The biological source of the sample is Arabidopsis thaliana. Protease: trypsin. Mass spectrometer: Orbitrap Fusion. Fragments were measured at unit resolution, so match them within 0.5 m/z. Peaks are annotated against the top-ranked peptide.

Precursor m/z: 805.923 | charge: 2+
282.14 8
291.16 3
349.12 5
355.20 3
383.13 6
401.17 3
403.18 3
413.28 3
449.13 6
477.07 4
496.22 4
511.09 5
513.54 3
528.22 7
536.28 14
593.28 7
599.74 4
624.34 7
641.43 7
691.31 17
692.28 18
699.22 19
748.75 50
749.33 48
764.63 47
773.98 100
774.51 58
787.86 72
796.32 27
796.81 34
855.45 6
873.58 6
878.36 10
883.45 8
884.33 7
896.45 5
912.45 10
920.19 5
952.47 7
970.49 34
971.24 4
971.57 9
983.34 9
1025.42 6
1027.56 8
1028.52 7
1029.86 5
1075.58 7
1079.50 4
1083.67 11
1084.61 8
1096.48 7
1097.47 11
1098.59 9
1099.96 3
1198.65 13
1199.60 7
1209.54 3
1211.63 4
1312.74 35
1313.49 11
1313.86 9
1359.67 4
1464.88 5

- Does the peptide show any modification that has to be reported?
  Yes. Modification list: carbamidomethylation on K2.

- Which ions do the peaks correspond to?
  [(449.13, "y5+"), (536.28, "y6+ +S"), (699.22, "y7+ +Y"), (883.45, "y9+ +AL"), (970.49, "y10+ +S"), (1083.67, "y11+ +I"), (1198.65, "y12+ +D"), (599.74, "y12++"), (1312.74, "y13+ +N"), (749.33, "y14++ +K[Carbamidomethyl]"), (413.28, "b3+ +LK[Carbamidomethyl]N"), (528.22, "b4+ +D"), (641.43, "b5+ +I"), (912.45, "b8+ +SAL"), (1075.58, "b9+ +Y"), (1464.88, "b14+"), (952.47, "y10-H2O+"), (282.14, "b2-NH3+"), (511.09, "b4-NH3+"), (624.34, "b5-NH3+"), (1359.67, "b13-H2O+"), (796.81, "prec-H2O++"), (1084.61, "y11+ isotope"), (1199.60, "y12+ isotope")]

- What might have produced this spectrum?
  LK[Carbamidomethyl]NDISALYSSGASK, 90%

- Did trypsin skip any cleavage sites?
  No.

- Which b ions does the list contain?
  b3, b4, b5, b8, b9 and b14.